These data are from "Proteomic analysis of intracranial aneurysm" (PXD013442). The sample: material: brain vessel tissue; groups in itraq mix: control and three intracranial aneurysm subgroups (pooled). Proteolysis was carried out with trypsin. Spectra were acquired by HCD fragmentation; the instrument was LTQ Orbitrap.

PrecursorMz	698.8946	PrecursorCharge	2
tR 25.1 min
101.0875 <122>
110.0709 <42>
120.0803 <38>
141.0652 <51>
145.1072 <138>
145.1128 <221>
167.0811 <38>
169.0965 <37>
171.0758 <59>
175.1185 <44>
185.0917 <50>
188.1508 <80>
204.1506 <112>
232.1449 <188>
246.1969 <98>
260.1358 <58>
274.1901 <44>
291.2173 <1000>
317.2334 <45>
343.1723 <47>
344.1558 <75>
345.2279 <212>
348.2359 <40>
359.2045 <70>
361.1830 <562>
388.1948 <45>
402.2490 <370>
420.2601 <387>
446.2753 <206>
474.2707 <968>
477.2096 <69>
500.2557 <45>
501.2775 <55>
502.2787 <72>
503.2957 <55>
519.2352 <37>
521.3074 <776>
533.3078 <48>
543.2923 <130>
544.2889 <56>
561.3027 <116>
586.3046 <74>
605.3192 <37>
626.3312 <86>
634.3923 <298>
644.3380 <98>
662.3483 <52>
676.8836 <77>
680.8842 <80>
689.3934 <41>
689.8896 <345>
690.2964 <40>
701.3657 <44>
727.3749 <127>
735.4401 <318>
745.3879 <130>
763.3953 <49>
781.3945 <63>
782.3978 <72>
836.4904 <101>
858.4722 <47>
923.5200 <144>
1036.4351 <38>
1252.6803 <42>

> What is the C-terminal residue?
That is lysine (K).

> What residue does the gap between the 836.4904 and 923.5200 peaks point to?
The gap equals 87.0296 and corresponds to serine (S), which has a residue mass of 87.0320.

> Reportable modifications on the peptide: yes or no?
Yes. To report: an iTRAQ 4-plex tag on the N-terminus and an iTRAQ 4-plex tag on K10.

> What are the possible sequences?
[iTRAQ4plex]-SLESTTLTEK[iTRAQ4plex]
ID confidence: very high, 99%

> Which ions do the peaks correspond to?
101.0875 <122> none
110.0709 <42> none
120.0803 <38> none
141.0652 <51> none
145.1072 <138> none
145.1128 <221> none
167.0811 <38> none
169.0965 <37> none
171.0758 <59> none
175.1185 <44> none
185.0917 <50> none
188.1508 <80> none
204.1506 <112> none
232.1449 <188> b1
246.1969 <98> none
260.1358 <58> none
274.1901 <44> y1-17
291.2173 <1000> y1
317.2334 <45> a2
343.1723 <47> none
344.1558 <75> none
345.2279 <212> b2
348.2359 <40> none
359.2045 <70> none
361.1830 <562> none
388.1948 <45> none
402.2490 <370> y2-18
420.2601 <387> y2
446.2753 <206> a3
474.2707 <968> b3
477.2096 <69> none
500.2557 <45> none
501.2775 <55> none
502.2787 <72> none
503.2957 <55> y3-18
519.2352 <37> none
521.3074 <776> y3
533.3078 <48> a4
543.2923 <130> b4-18
544.2889 <56> none
561.3027 <116> b4
586.3046 <74> none
605.3192 <37> none
626.3312 <86> none
634.3923 <298> y4
644.3380 <98> b5-18
662.3483 <52> b5
676.8836 <77> none
680.8842 <80> none
689.3934 <41> none
689.8896 <345> precursor-18(2+)
690.2964 <40> none
701.3657 <44> none
727.3749 <127> none
735.4401 <318> y5
745.3879 <130> b6-18
763.3953 <49> b6
781.3945 <63> none
782.3978 <72> none
836.4904 <101> y6
858.4722 <47> b7-18
923.5200 <144> y7
1036.4351 <38> none
1252.6803 <42> none